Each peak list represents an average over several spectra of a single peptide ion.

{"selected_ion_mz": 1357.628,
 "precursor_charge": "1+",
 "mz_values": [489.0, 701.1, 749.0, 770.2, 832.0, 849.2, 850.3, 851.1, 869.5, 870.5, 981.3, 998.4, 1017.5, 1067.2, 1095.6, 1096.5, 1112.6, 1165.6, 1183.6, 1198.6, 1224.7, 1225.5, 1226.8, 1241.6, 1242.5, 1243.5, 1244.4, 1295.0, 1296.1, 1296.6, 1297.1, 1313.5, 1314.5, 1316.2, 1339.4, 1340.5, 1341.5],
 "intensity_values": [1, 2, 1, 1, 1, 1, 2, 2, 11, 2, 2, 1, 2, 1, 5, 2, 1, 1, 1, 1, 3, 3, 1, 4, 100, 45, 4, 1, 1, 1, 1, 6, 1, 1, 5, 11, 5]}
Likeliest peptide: DFPEFLTMMAR
Confidence: near certain
Molecular formula: C61H92N14O17S2
Theoretical neutral mass: 1356.6206 Da
Bond coverage: 4 of 10
Explained peaks:
b7 850.3
y7 869.5
y7 13C 870.5
y9 1095.6
y9 13C 1096.5
y10 1242.5
y10 13C 1243.5
p-17 1340.5

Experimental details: organism=Rattus norvegicus. Fragmented using CID. Fragment tolerance: 0.5 m/z.